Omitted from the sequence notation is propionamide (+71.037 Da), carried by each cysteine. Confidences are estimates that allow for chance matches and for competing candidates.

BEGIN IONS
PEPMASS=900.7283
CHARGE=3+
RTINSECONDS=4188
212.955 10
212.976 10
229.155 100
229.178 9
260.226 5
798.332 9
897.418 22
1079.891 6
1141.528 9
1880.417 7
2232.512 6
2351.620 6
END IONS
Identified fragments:
y2: 229.155
b8: 897.418
b10: 1141.528
Suggested sequence: MSQSLNHVPM(+15.99)PSDWNQWNCEPL, probability 60%
Precursor neutral mass: 2699.163 Da

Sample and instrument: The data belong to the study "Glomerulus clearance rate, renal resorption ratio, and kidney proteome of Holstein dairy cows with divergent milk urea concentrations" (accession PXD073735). The sample is from Bos taurus. Conditions of this sample: strain: German Holstein; material: kidney cortex and medulla; medium: total mixed ration, 15% crude protein. Protein digestion was performed with trypsin. Mass spectrometer: Q Exactive HF.